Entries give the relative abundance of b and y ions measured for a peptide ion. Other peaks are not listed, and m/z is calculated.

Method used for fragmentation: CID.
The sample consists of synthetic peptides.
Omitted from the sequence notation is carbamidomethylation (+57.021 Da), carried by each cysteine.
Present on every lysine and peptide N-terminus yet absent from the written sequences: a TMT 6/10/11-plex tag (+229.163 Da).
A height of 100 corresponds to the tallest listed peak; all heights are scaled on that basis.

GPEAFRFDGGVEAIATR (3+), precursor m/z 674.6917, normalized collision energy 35
230.6475 [2] [y4^2]; 287.1917 [5] [b1]; 347.2037 [2] [y3]; 444.2505 [9] [b6^2]; 460.2878 [2] [y4];
494.7565 [1] [y10^2]; 513.2870 [17] [b3]; 517.7847 [2] [b7^2]; 531.3250 [14] [y5]; 575.2982 [100] [b8^2];
584.3242 [10] [b4]; 603.8089 [4] [b9^2]; 632.3196 [5] [b10^2]; 646.3413 [1] [y12^2]; 660.3675 [13] [y6];
681.8538 [4] [b11^2]; 719.8755 [1] [y13^2]; 731.3926 [5] [b5]; 746.3751 [30] [b12^2]; 755.3940 [35] [y14^2];
759.4359 [2] [y7]; 781.8937 [33] [b13^2]; 816.4574 [4] [y8]; 838.4357 [19] [b14^2]; 868.4418 [10] [y16^2];
873.4789 [61] [y9]; 924.4781 [13] [b16^2]; 988.5058 [5] [y10]; 1135.5742 [6] [y11]

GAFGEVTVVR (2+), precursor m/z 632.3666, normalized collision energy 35
274.1874 [4] [y2]; 287.1917 [12] [b1]; 358.2288 [24] [b2]; 373.2558 [3] [y3]; 474.3035 [6] [y4];
505.2972 [24] [b3]; 562.3187 [12] [b4]; 573.3719 [74] [y5]; 691.3613 [100] [b5]; 702.4145 [4] [y6];
759.4359 [31] [y7]; 790.4297 [34] [b6]; 891.4774 [42] [b7]; 906.5043 [39] [y8]; 977.5414 [18] [y9];
990.5458 [48] [b8]; 1089.6141 [57] [b9]

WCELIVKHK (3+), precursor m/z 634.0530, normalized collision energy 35
188.6415 [2] [y1^2]; 257.1710 [2] [y2^2]; 376.2757 [57] [y1]; 416.2495 [16] [b1]; 435.7999 [20] [y3^2];
485.3341 [41] [y4^2]; 513.3347 [59] [y2]; 541.8762 [12] [y5^2]; 576.2802 [14] [b2]; 598.4182 [37] [y6^2];
662.9395 [18] [y7^2]; 694.4122 [100] [b7^2]; 705.3228 [33] [b3]; 742.9548 [78] [y8^2]; 762.9417 [63] [b8^2];
818.4068 [31] [b4]; 870.5925 [27] [y3]; 931.4909 [29] [b5]; 969.6609 [16] [y4]; 1030.5593 [20] [b6];
1082.7450 [4] [y5]; 1387.8173 [2] [b7]

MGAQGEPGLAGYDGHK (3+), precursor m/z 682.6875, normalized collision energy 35
257.1710 [5] [y2^2]; 285.6817 [8] [y3^2]; 343.1952 [5] [y4^2]; 361.2107 [2] [b1]; 376.2757 [24] [y1];
418.2321 [2] [b2]; 424.7268 [5] [y5^2]; 453.2375 [17] [y6^2]; 489.2693 [22] [b3]; 513.3347 [12] [y2];
545.2982 [3] [y8^2]; 570.3561 [32] [y3]; 573.8089 [2] [y9^2]; 617.3278 [18] [b4]; 622.3353 [55] [y10^2];
674.3493 [7] [b5]; 685.3831 [1] [y4]; 715.3673 [2] [y12^2]; 803.3919 [100] [b6]; 835.8934 [10] [b15^2];
843.4258 [5] [y15^2]; 848.4464 [8] [y5]; 900.4446 [2] [b7]; 905.4678 [35] [y6]; 957.4661 [20] [b8];
976.5049 [21] [y7]; 1070.5502 [11] [b9]; 1089.5890 [1] [y8]; 1141.5873 [9] [b10]; 1146.6105 [2] [y9];
1198.6088 [7] [b11]; 1243.6632 [5] [y10]; 1361.6721 [3] [b12]; 1476.6991 [4] [b13]; 1533.7205 [4] [b14]

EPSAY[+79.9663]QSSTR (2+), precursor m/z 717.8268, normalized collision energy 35
276.1666 [5] [y2]; 359.2128 [86] [b1]; 363.1987 [4] [y3]; 450.2307 [7] [y4]; 456.2656 [5] [b2];
490.1977 [9] [y8^2]; 538.7241 [7] [y9^2]; 543.2976 [9] [b3]; 578.2892 [7] [y5]; 614.3347 [12] [b4];
821.3189 [4] [y6]; 857.3644 [4] [b5]; 892.3560 [7] [y7]; 979.3881 [7] [y8]; 985.4230 [6] [b6];
1072.4550 [2] [b7]; 1076.4408 [100] [y9]; 1159.4871 [2] [b8]; 1260.5347 [7] [b9]

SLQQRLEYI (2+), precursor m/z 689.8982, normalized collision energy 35
295.1652 [4] [y2]; 317.2022 [7] [b1]; 421.7559 [14] [b5^2]; 430.2863 [7] [b2]; 475.2587 [1] [y7^2];
478.2979 [5] [b6^2]; 537.2919 [1] [y4]; 542.8193 [100] [b7^2]; 558.3448 [29] [b3]; 624.3509 [45] [b8^2];
821.4516 [4] [y6]; 842.5046 [3] [b5]; 949.5101 [8] [y7]; 955.5886 [3] [b6]; 1062.5942 [7] [y8];
1084.6312 [3] [b7]

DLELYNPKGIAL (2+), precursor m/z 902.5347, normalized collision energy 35
345.1971 [27] [b1]; 458.2812 [18] [b2]; 587.3238 [75] [b3]; 673.8977 [2] [y10^2]; 700.4079 [56] [b4];
716.4160 [53] [b8^2]; 730.5024 [9] [y5]; 744.9268 [99] [b9^2]; 801.4688 [100] [b10^2]; 827.5552 [80] [y6];
836.9874 [74] [b11^2]; 863.4712 [37] [b5]; 941.5981 [39] [y7]; 977.5141 [76] [b6]; 1074.5669 [3] [b7];
1104.6615 [37] [y8]; 1217.7455 [32] [y9]; 1346.7881 [13] [y10]; 1459.8722 [12] [y11]

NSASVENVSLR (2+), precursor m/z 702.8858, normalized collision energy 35
288.2030 [4] [y2]; 344.2131 [33] [b1]; 359.1981 [1] [y6^2]; 375.2350 [8] [y3]; 408.7323 [4] [y7^2];
431.2452 [28] [b2]; 474.3035 [19] [y4]; 502.2823 [29] [b3]; 588.3464 [96] [y5]; 589.3143 [46] [b4];
688.3827 [52] [b5]; 717.3890 [20] [y6]; 816.4574 [22] [y7]; 817.4253 [100] [b6]; 903.4894 [54] [y8];
931.4683 [51] [b7]; 974.5266 [49] [y9]; 1030.5366 [48] [b8]; 1061.5586 [63] [y10]; 1117.5687 [29] [b9];
1230.6527 [22] [b10]